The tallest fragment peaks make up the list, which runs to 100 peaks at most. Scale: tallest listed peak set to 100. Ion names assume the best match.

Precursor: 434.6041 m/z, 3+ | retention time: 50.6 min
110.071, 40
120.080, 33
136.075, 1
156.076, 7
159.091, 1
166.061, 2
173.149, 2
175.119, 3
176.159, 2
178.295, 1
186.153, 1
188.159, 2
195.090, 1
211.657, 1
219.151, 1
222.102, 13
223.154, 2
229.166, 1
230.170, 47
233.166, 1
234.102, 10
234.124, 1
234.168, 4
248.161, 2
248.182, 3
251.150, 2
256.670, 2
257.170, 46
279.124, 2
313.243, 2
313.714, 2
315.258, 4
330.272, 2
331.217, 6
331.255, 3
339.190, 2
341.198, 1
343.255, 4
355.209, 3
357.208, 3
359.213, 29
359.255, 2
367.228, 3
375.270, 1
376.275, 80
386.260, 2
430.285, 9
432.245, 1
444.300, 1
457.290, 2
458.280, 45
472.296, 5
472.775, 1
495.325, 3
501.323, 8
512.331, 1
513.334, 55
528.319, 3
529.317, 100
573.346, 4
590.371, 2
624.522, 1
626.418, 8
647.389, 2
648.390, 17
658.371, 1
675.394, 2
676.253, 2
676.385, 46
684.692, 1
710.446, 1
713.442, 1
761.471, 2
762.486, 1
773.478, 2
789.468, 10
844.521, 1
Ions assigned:
m/z 376.275: y1
m/z 513.334: y2
m/z 257.170: y2++
m/z 626.418: y3
m/z 313.714: y3++
m/z 773.478: y4
m/z 844.521: y5
m/z 472.296: y6++
m/z 359.213: b1
m/z 458.280: b2
m/z 529.317: b3
m/z 676.385: b4
m/z 789.468: b5
m/z 495.325: y2-H2O
m/z 658.371: b4-H2O
m/z 331.217: a1
m/z 430.285: a2
m/z 501.323: a3
m/z 648.390: a4
m/z 761.471: a5
m/z 223.154: internal LH-CO
m/z 251.150: internal LH
m/z 110.071: H immonium
m/z 120.080: F immonium
m/z 230.170: intact tag
Candidate peptides:
1. [TMT6plex]-EVAFLHK[TMT6plex], 0.99
PTMs: a TMT 6/10/11-plex tag on the N-terminus and a TMT 6/10/11-plex tag on K7
Monoisotopic mass: 1300.7909 Da
Precursor mass error: -0.3 ppm
Matched intensity: 83%
Backbone bonds with an ion: 6 of 6
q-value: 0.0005
Order taken from the database: none

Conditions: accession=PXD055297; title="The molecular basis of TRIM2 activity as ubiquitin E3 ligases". The study's record names Homo sapiens and Mus musculus. Sample conditions: method: TMT isobaric labelling, high pH reversed-phase fractionation, nanoLC-MS/MS DDA; fraction: fraction 3. The peptides result from digestion with trypsin. Fragmentation type: HCD.